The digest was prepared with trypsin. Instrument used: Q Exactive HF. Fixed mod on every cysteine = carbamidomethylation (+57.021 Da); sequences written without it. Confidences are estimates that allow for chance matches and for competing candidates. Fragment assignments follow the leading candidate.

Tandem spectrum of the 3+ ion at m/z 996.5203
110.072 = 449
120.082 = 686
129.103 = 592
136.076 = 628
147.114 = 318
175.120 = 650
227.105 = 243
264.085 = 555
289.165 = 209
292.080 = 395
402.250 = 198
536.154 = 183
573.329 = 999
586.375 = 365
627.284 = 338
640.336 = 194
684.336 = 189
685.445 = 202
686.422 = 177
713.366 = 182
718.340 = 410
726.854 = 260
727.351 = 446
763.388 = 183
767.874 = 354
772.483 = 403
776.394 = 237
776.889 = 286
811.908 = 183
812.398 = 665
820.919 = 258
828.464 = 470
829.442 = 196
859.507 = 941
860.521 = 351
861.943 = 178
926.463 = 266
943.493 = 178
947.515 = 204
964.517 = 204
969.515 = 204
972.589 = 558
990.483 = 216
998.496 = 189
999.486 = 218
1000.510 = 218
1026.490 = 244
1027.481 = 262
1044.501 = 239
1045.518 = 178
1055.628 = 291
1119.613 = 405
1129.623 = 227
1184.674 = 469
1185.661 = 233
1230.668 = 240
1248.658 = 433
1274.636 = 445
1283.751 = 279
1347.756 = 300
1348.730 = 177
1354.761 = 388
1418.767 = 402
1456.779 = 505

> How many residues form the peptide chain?
Length: 27 residues.

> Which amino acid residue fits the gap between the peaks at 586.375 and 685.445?
They sit 99.070 apart, and that matches valine (V) (residue mass 99.068).

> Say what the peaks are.
- y1 +R, 175.120
- y2 +N, 289.165
- y3 +I, 402.250
- y5 +AL, 586.375
- y6 +V, 685.445
- y7 +S, 772.483
- y8 +S, 859.507
- y9 +L, 972.589
- y10 +M[Oxidation], 1119.613
- y11 +E, 1248.658
- y12 +V, 1347.756
- y13 +A, 1418.767
- b9, 1044.501
- b15^2, 820.919
- y10-64, 1055.628
- y11-64, 1184.674
- y11-18, 1230.668
- y12-64, 1283.751
- b9-18, 1026.490
- b9-17, 1027.481
- b11-17^2, 627.284
- b13-18^2, 726.854
- b13-17^2, 727.351
- b14-18^2, 776.394
- b14-17^2, 776.889
- b15-18^2, 811.908
- b15-17^2, 812.398
- b16-17^2, 861.943
- b17-17^2, 926.463
- b18-18^2, 999.486
- internal PE, 227.105
- immonium H, 110.072

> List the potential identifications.
QSPEHNLTHPELSVAVEM[Oxidation]LSSVALINR
Assignment confidence: very high